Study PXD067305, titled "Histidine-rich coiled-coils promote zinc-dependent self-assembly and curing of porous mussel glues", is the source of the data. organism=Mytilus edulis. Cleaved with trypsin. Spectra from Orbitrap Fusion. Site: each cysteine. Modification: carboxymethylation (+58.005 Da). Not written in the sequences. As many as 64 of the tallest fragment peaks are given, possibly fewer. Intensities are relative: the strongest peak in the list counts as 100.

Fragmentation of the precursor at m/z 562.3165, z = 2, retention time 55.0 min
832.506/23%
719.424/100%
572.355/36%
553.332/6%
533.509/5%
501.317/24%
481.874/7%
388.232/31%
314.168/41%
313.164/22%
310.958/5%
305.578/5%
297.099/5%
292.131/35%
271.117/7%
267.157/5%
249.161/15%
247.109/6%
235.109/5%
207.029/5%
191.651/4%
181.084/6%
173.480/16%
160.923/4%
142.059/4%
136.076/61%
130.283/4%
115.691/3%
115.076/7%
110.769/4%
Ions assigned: 388.23: y4, 501.32: y5 +I, 572.36: y6 +A, 719.42: y7 +F, 832.51: y8 +I, 292.13: b3 +GAY, 235.11: int AY, 136.08: immonium Y
Candidate: GAYIFAIGVGR (confident)
PTMs: none; Molecular formula: C53H82N14O13; Intensity explained: 62%; Order taken from the database: G1-Y3, G8-R11